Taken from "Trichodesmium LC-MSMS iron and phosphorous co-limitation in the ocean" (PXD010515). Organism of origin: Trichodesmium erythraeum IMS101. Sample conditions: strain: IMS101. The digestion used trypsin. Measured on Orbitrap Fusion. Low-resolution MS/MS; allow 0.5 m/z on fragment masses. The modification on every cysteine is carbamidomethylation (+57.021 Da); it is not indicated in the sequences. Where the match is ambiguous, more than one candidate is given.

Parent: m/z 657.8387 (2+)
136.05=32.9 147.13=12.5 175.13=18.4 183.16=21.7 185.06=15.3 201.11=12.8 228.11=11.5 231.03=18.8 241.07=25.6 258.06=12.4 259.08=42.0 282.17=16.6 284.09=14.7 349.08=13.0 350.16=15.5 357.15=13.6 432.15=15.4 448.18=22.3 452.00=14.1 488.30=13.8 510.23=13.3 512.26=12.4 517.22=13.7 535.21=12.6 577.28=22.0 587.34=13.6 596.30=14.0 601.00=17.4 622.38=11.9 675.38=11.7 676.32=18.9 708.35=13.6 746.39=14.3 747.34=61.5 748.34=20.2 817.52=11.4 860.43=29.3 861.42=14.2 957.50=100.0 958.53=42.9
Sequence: EEVPLAVEICR (prob. 0.99)
Chemical formula: C56H95N15O19S; Calculated monoisotopic mass: 1313.6649 Da; Matched intensity: 52%; Bonds covered: 8 of 10; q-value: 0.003; Protein: Calcium-translocating P-type ATPase, PMCA-type (Tery_4809, Q10VG7); Position in protein: 618-628; Observed mass: 1313.663 Da; Order taken from the database: I9-C10
Fragment matches: 175.13: y1, 231.03: a2, 241.07: b2-H2O, 259.08: b2, 448.18: y3, 577.28: y4, 676.32: y5, 747.34: y6, 748.34: y6 M+1, 860.43: y7, 861.42: y7 M+1, 957.50: y8, 958.53: y8 M+1